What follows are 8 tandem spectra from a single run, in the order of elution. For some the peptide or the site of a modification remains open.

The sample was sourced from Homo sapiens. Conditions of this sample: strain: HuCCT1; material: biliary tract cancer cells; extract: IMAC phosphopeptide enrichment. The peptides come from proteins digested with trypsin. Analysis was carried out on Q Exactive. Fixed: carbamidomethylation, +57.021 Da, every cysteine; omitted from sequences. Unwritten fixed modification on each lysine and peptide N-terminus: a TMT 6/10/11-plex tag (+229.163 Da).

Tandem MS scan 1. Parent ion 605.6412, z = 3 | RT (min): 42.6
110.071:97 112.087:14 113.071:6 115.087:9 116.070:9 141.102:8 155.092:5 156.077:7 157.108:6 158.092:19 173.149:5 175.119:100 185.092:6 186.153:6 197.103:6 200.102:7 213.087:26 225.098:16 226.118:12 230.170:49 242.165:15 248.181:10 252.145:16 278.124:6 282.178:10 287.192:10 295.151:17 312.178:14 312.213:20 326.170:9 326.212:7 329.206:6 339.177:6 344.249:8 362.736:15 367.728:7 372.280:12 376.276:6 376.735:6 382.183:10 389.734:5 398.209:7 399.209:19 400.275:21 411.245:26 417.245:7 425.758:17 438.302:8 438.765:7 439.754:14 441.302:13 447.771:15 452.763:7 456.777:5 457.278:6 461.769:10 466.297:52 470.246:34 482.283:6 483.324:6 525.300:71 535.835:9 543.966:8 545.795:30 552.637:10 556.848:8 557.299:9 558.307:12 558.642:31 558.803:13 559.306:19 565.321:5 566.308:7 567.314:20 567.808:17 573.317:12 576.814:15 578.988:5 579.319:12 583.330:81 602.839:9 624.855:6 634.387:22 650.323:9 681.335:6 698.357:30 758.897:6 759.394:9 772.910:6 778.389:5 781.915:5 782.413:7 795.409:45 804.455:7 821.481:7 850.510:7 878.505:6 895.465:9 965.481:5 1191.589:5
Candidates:
1. PRPATS(+79.97)TPDLASHR (low, 60%)
2. PRPATST(+79.97)PDLASHR (very low, 20%)
3. PRPAT(+79.97)STPDLASHR (very low, 15%)
Localization is not certain.
Assigned peaks, taking the likeliest candidate:
- 175.119: y1
- 110.071: Imm-H
- 583.330: y5
- 466.297: b2-NH3
- 230.170: whole tag
- 795.409: y7
- 470.246: y4
- 698.357: y6
- 411.245: b6-H3PO4++
- 213.087: internal-PD
- 634.387: b4-NH3
- 399.209: y3
- 158.092: y1-NH3
- 567.808: b9-H3PO4++
- 295.151: y2-NH3
- 225.098: internal-SH
- 242.165: b2++
- 312.178: y2
- 112.087: Imm-R-NH3
- 382.183: y3-NH3
- 461.769: b7-H3PO4++
- 282.178: b3-NH3++
- 326.170: internal-PDL
- 326.212: b4++
- 821.481: b6-H3PO4
- 566.308: y5-NH3
- 398.209: y7++
- 367.728: b5-H2O++
- 185.092: internal-PD-CO
- 483.324: b2
- 376.735: b5++
- 157.108: y1-H2O
- 681.335: y6-NH3
- 197.103: internal-SH-CO
- 565.321: y5-H2O
- 965.481: y9-H3PO4
- 778.389: y7-NH3

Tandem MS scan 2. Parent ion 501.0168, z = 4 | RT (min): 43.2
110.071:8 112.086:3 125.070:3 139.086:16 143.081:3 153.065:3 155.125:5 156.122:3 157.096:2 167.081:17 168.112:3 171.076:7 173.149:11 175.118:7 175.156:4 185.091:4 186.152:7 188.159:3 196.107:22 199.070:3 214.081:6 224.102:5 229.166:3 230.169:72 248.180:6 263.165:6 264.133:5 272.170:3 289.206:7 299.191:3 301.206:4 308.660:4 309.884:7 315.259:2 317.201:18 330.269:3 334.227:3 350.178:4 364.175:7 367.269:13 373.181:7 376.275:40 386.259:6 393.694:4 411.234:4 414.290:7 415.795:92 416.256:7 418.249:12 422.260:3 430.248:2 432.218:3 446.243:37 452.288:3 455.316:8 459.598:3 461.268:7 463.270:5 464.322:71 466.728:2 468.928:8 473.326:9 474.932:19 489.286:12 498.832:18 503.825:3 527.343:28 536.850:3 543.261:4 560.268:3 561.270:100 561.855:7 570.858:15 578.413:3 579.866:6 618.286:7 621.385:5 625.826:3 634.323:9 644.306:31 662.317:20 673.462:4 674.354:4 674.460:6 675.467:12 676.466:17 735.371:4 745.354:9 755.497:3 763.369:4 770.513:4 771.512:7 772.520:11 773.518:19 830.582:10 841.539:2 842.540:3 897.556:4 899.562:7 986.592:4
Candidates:
1. SEDTTSGS(+79.97)PPKK (very high, 99%)
Assigned peaks:
- 561.270: b3
- 415.795: y3++
- 230.169: whole tag
- 464.322: y4++
- 376.275: y1
- 446.243: b2
- 644.306: b4-H2O
- 527.343: y6-H3PO4++
- 662.317: b4
- 317.201: b1
- 498.832: y5-H3PO4++
- 570.858: y7-H3PO4++
- 367.269: y2++
- 418.249: a2
- 830.582: y3
- 634.323: a4
- 745.354: b5-H2O
- 455.316: internal-PK
- 309.884: y4+++
- 289.206: a1
- 621.385: y8-H3PO4++
- 543.261: b3-H2O
- 763.369: b5
- 735.371: a5

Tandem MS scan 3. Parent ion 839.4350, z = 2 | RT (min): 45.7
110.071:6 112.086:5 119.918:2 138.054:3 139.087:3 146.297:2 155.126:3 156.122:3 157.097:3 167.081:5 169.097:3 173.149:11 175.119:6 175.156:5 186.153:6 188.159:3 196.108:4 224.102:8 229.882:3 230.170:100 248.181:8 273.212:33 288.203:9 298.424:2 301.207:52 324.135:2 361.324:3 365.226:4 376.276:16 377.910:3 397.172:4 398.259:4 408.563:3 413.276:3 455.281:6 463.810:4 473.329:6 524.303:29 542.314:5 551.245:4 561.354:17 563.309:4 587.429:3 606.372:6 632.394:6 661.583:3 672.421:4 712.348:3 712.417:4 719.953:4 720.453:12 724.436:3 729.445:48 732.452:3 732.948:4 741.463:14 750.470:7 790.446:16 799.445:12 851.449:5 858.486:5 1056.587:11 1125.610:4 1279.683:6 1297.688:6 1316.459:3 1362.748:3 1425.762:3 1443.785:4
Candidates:
1. APGS(+79.97)PTEPAGQK (high, 95%)
Assigned peaks:
- 230.170: whole tag
- 301.207: b1
- 729.445: y5
- 273.212: a1
- 524.303: b4-H3PO4
- 561.354: y3
- 376.276: y1
- 790.446: precursor-H3PO4++
- 1056.587: y8
- 632.394: y4
- 455.281: b3
- 1279.683: y11-H3PO4
- 858.486: y6
- 851.449: b7-H3PO4
- 398.259: b2
- 712.417: y5-NH3
- 563.309: y9-H3PO4++
- 1125.610: y9-H3PO4
- 169.097: internal-PA

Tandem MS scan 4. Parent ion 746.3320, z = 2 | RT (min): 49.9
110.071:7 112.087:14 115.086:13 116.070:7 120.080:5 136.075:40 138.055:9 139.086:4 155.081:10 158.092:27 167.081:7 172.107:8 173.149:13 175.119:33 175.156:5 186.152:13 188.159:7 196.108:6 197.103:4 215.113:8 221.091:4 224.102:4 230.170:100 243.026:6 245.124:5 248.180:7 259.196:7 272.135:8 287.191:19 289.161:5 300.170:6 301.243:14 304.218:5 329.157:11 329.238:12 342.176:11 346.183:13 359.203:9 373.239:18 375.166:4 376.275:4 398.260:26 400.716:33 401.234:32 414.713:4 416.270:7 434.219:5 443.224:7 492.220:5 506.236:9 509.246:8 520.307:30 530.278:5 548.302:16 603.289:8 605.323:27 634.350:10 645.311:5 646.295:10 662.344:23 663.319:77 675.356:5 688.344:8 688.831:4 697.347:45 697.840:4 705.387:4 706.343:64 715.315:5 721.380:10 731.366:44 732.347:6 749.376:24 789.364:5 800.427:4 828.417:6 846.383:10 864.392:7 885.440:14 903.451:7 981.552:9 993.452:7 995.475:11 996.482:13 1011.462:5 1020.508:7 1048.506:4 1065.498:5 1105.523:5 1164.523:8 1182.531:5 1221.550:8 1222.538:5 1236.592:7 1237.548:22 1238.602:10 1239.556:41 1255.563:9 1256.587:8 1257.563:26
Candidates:
1. GNFGGS(+79.97)PGYGGGR (very high, 99%)
Assigned peaks:
- 230.170: whole tag
- 663.319: y7
- 697.347: precursor-H3PO4++
- 731.366: b6-H3PO4
- 136.075: Imm-Y
- 175.119: y1
- 401.234: b2
- 520.307: a3
- 605.323: b4
- 158.092: y1-NH3
- 662.344: b5
- 287.191: b1
- 373.239: a2
- 548.302: b3
- 112.087: Imm-R-NH3
- 885.440: b8-H3PO4
- 346.183: y4
- 329.157: y4-NH3
- 646.295: y7-NH3
- 634.350: a5
- 846.383: y10-H3PO4
- 155.081: internal-PG
- 509.246: y5
- 215.113: y2-NH3
- 272.135: y3-NH3
- 993.452: y11-H3PO4
- 259.196: a1
- 828.417: b7-H3PO4
- 732.347: y8-H3PO4
- 120.080: Imm-F
- 1105.523: b10-H3PO4
- 789.364: y9-H3PO4
- 492.220: y5-NH3
- 289.161: y3
- 375.166: internal-PGYG
- 221.091: internal-GY
- 1048.506: b9-H3PO4

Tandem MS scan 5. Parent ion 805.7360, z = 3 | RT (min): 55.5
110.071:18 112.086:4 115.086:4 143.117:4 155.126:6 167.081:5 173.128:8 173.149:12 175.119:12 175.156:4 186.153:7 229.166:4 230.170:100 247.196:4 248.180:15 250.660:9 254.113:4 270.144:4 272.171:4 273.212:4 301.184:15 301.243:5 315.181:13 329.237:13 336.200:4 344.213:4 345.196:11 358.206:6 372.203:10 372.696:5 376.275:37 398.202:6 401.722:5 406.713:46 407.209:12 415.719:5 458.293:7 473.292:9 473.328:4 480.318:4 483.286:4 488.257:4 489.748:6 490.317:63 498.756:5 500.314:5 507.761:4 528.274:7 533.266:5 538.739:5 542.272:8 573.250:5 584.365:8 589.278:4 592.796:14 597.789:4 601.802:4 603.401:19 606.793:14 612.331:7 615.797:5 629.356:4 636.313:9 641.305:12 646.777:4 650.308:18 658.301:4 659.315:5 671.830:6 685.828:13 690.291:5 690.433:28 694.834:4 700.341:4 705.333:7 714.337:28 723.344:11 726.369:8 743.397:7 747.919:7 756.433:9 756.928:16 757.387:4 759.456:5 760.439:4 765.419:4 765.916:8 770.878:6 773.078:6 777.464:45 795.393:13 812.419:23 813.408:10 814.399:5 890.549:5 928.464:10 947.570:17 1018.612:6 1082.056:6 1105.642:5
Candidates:
1. NRENSPSS(+79.97)Q(+0.98)SAGLSSINK (high, 90%)
Assigned peaks:
- 230.170: whole tag
- 490.317: y2
- 406.713: b5-H2O++
- 777.464: y5
- 376.275: y1
- 714.337: b12-H3PO4++
- 690.433: y4
- 812.419: b5-H2O
- 603.401: y3
- 650.308: b10-H3PO4++
- 947.570: y7
- 606.793: b9-H3PO4++
- 315.181: b3++
- 685.828: b11-H3PO4++
- 407.209: b5-NH3++
- 813.408: b5-NH3
- 372.203: b4++
- 473.292: y2-NH3
- 250.660: b2++
- 726.369: b4-NH3
- 542.272: b8-H3PO4++
- 612.331: b3-NH3
- 743.397: b4
- 773.078: precursor-H3PO4+++
- 770.878: b13-H3PO4++
- 1018.612: y8
- 690.291: b10-H2O++
- 415.719: b5++
- 1105.642: y9
- 759.456: y5-H2O
- 500.314: b2
- 890.549: y6
- 814.399: b14-H3PO4++
- 498.756: b7-H2O++
- 112.086: Imm-R-NH3
- 344.213: b1
- 629.356: b3
- 483.286: b2-NH3
- 507.761: b7++
- 646.777: b9-H2O++
- 760.439: y5-NH3

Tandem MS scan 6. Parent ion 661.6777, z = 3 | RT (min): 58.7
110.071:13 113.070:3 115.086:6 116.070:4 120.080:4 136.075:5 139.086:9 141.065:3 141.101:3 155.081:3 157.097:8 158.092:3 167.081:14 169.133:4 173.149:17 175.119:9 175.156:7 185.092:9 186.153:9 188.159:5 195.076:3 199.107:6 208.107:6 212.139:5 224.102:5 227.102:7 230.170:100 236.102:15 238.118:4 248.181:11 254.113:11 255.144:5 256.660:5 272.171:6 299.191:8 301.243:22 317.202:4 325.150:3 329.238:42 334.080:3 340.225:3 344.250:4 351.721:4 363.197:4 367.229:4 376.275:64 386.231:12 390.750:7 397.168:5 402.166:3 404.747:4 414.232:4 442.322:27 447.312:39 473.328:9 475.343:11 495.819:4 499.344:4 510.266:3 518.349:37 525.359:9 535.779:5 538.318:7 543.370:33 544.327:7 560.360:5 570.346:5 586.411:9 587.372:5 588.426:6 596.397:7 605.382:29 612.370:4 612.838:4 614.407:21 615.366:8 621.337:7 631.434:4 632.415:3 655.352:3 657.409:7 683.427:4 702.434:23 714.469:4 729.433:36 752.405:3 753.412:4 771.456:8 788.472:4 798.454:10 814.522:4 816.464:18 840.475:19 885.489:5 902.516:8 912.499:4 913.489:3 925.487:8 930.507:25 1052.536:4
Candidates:
1. VLTAN(+0.98)S(+79.97)NPSSPSAAK (high, 85%)
2. VLTANSNPSS(+79.97)PSAAK via the M+1 peak (very low, 5%)
Assigned peaks, taking the likeliest candidate:
- 230.170: whole tag
- 376.275: y1
- 329.238: b1
- 447.312: y2
- 518.349: y3
- 729.433: b5
- 543.370: b3
- 605.382: y4
- 442.322: b2
- 702.434: y5
- 301.243: a1
- 614.407: b4
- 167.081: internal-PS-H2O
- 386.231: y6-H2O++
- 798.454: b6-H3PO4
- 185.092: internal-PS
- 525.359: b3-H2O
- 586.411: a4
- 771.456: y6-H2O
- 157.097: internal-PS-CO
- 596.397: b4-H2O
- 587.372: y4-H2O
- 351.721: y5++
- 912.499: b7-H3PO4

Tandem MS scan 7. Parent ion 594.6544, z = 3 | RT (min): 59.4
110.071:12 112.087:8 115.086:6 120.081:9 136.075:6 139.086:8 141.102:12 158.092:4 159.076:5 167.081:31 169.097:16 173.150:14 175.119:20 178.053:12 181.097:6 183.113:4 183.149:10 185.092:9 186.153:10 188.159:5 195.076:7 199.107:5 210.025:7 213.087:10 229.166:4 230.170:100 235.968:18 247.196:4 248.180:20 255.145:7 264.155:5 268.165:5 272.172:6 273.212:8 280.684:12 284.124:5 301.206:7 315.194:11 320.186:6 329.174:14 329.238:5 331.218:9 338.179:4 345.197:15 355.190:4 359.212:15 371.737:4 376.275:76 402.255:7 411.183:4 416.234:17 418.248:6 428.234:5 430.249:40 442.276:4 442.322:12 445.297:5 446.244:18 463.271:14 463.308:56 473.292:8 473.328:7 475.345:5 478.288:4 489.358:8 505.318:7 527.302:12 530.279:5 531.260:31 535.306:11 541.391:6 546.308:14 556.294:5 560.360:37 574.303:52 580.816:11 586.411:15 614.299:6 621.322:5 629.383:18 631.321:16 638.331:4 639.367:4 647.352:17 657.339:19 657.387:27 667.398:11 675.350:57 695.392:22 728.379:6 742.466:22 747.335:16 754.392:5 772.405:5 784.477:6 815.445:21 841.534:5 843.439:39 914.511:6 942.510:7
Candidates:
1. DTQTPAVLS(+79.97)PSK (very high, 99%)
Assigned peaks:
- 230.170: whole tag
- 376.275: y1
- 675.350: b4
- 463.308: y2
- 574.303: b3
- 843.439: b6
- 560.360: y3
- 742.466: y5-H3PO4
- 815.445: a6
- 657.339: b4-H2O
- 446.244: b2
- 629.383: y4-H3PO4
- 647.352: a4
- 345.197: b1
- 546.308: a3
- 280.684: y3++
- 315.194: y4-H3PO4++
- 505.318: y8-H3PO4++
- 942.510: b7
- 418.248: a2
- 914.511: a7
- 272.172: y3-NH3++
- 428.234: b2-H2O
- 754.392: b5-H2O
- 772.405: b5
- 841.534: y6-H3PO4
- 445.297: y2-H2O
- 556.294: b3-H2O
- 268.165: internal-PAV
- 371.737: y5-H3PO4++

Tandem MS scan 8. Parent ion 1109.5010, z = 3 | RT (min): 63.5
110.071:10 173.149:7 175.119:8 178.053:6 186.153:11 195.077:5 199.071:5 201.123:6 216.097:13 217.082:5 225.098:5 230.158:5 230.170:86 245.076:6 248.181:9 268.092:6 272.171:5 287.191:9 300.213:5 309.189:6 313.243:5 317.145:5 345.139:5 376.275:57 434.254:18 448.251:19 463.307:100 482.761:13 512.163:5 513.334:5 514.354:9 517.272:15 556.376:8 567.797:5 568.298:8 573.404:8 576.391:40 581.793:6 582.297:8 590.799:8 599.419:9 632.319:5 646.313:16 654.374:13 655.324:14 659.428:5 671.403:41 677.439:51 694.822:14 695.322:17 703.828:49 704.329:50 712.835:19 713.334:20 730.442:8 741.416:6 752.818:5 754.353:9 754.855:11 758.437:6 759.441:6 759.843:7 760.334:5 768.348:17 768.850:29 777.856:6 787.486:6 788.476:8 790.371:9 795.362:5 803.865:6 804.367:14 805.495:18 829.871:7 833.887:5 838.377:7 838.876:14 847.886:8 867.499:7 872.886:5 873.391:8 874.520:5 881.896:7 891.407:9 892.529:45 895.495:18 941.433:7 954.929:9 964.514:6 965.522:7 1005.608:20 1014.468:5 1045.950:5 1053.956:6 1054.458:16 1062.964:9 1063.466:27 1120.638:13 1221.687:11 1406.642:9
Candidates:
1. GLRDSHS(+79.97)SEEDEAS(+79.97)SQTDLSQTISK via the M+1 peak (low, 50%)
2. GLRDSHS(+79.97)SEEDEASS(+79.97)QTDLSQTISK via the M+1 peak (low, 40%)
Localization is not certain.
Assigned peaks, taking the likeliest candidate:
- 463.307: y2
- 230.170: whole tag
- 376.275: y1
- 677.439: y4
- 892.529: y6
- 671.403: b4
- 576.391: y3
- 713.334: b11-H3PO4++ 13C
- 1005.608: y7
- 712.835: b11-H3PO4++
- 448.251: b6++
- 805.495: y5
- 895.495: b6
- 655.324: b10-H3PO4++
- 216.097: internal-SQ
- 482.761: b7-H3PO4++
- 654.374: b4-NH3
- 1120.638: y8
- 1221.687: y9
- 110.071: Imm-H
- 287.191: b1
- 730.442: a5
- 788.476: y5-NH3
- 556.376: b3
- 590.799: b9-H3PO4++
- 867.499: a6
- 965.522: b7-H3PO4 13C
- 759.441: b5 13C
- 758.437: b5
- 787.486: y5-H2O
- 201.123: internal-LS
- 741.416: b5-NH3
- 245.076: internal-ED
- 964.514: b7-H3PO4
- 345.139: internal-QTD
- 225.098: internal-SH
- 317.145: internal-SQT
- 659.428: y4-H2O
- 752.818: b11-H2O++
- 199.071: internal-SE-H2O
- 874.520: y6-H2O
- 217.082: internal-SE